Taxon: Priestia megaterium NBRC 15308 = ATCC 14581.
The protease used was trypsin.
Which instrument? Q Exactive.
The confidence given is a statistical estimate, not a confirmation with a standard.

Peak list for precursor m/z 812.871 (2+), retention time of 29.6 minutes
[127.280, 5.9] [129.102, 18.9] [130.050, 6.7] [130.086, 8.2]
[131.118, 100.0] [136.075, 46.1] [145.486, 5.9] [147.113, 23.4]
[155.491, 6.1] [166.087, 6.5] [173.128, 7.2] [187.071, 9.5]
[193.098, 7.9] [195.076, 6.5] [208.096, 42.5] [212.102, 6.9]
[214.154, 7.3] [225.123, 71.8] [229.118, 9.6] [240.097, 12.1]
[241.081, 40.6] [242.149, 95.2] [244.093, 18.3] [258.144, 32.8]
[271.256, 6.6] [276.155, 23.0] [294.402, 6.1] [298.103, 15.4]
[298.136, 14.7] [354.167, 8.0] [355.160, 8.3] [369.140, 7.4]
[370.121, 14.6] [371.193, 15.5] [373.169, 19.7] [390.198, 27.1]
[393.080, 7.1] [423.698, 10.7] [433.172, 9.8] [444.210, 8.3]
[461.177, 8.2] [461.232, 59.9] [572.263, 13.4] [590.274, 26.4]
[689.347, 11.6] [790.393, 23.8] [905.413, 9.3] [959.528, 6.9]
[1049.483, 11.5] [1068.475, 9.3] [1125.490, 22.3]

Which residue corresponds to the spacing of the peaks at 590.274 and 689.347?
Gap of 99.073 observed, consistent with residue mass 99.068 for valine (V).

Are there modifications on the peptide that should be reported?
The answer is no.

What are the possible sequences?
#1 LQEEGYDTVEANEK 99%

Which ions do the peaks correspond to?
b2+ 242.149; b2-NH3+ 225.123; y4+ 461.232; Imm-Y 136.075; y2-H2O+ 258.144; y3+ 390.198; y5+ 590.274; y7+ 790.393; y1+ 147.113; y2+ 276.155; y10+ 1125.490; y3-NH3+ 373.169; y1-H2O+ 129.102; int(NE) 244.093; b3+ 371.193; y5-H2O+ 572.263; y6+ 689.347; int(VE) 229.118; int(EG) 187.071; y9+ 1068.475; y8+ 905.413; y4-NH3+ 444.210; y1-NH3+ 130.086; b3-NH3+ 354.167; a2+ 214.154

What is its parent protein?
Riboflavin biosynthesis protein RibBA (ribA, A0A0B6AJV5), residues 308 to 321.

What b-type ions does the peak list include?
b2 and b3.

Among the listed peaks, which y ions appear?
y1, y2, y3, y4, y5, y6, y7, y8, y9 and y10.

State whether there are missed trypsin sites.
It has none.